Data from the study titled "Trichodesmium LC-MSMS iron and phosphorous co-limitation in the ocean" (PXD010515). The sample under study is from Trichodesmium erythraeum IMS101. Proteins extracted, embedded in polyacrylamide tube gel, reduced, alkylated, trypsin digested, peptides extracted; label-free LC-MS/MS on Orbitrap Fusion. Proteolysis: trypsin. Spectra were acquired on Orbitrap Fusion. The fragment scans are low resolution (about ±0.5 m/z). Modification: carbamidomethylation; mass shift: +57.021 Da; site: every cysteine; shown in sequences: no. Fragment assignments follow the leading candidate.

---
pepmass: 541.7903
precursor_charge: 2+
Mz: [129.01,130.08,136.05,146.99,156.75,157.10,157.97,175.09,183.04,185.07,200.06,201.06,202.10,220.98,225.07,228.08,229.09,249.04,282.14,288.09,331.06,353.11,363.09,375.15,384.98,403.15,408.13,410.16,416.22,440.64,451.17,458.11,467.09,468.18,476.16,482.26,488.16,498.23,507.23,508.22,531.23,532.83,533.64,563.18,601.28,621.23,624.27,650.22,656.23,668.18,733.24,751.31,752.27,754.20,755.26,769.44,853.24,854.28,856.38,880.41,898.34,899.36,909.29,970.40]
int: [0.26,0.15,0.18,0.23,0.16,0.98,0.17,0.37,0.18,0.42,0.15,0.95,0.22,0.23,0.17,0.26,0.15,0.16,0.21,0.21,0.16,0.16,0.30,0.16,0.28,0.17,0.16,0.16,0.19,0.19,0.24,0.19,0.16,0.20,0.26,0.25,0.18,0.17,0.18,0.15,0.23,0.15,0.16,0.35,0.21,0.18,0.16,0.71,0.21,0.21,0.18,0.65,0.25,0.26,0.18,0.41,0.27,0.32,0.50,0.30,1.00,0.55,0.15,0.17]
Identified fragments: 146.99 y1 | 363.09 y3 | 476.16 y4 | 563.18 y5 | 282.14 y5++ | 650.22 y6 | 751.31 y7 | 898.34 y8 | 185.07 b2 | 129.01 y1-H2O | 733.24 y7-H2O | 157.10 a2 | 532.83 prec-H2O++ | 752.27 y7 isotope | 899.36 y8 isotope
First choice: AIFTSSLSEK (confidence 99%)
Mods: none; Molecular formula: C48H79N11O17; Theoretical neutral mass: 1081.5655 Da; Matched intensity: 37%; Backbone bonds with an ion: 7 of 9; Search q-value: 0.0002; Protein: Putative secreted protein (Tery_0706, Q118D4)